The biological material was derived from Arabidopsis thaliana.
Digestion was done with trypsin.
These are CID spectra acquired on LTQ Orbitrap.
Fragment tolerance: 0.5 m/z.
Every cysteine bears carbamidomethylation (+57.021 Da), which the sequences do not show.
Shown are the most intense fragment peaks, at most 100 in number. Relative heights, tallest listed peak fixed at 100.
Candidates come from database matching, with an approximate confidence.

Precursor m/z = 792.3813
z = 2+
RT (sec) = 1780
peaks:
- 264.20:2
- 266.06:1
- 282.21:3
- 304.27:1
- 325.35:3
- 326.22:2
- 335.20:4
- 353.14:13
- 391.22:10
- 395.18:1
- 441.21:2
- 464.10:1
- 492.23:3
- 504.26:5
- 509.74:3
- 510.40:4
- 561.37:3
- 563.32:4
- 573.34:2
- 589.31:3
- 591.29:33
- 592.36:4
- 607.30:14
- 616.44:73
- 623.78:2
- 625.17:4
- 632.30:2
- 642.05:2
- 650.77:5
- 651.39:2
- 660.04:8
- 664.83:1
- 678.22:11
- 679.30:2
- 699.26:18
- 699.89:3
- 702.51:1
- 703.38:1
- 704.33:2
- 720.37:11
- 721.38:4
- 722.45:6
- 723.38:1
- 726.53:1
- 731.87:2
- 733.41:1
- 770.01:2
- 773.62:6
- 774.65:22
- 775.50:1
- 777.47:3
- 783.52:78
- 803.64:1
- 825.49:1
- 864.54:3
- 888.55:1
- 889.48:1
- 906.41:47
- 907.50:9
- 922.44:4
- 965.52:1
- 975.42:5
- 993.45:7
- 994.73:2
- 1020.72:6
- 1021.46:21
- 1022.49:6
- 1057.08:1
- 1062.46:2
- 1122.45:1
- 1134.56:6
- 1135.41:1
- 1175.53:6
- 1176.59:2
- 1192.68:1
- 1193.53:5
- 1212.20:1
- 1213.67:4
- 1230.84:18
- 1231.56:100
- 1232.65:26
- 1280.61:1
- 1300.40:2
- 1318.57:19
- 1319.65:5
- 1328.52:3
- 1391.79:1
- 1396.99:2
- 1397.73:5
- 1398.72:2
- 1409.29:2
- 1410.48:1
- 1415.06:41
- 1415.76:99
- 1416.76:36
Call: APPSPLN[+0.9840]DAESLSER
Confidence: 99%
Formula: C66H106N18O27 | Theoretical neutral mass: 1582.7475 Da | Mass error: +0.4 ppm | Bonds covered: 11 of 14 | Precursor neutral mass: 1582.748 Da | Order not shown by the fragments: A1-P2, D8-A9, E14-R15
Fragment annotation:
mz,ion
391.22,y3 +SER
504.26,y4 +L
591.29,y5 +S
720.37,y6 +E
906.41,y8 +DA
1021.46,y9 +N[+0.9840]
1134.56,y10 +L
1231.56,y11 +P
616.44,y11++
1318.57,y12 +S
660.04,y12++
1415.76,y13 +P
353.14,b4
563.32,b6 +PL
678.22,b7 +N[+0.9840]
864.54,b9 +DA
993.45,b10 +E
1193.53,b12 +SL
1280.61,b13 +S
1213.67,y11-H2O
607.30,y11-H2O++
1397.73,y13-H2O
699.26,y13-H2O++
335.20,b4-H2O
975.42,b10-H2O
1062.46,b11-H2O
1175.53,b12-H2O
783.52,prec-H2O++
592.36,y5 13C
679.30,b7 13C
721.38,y6 13C
907.50,y8 13C
1022.49,y9 13C
1135.41,y10 13C
1232.65,y11 13C
1319.65,y12 13C
1416.76,y13 13C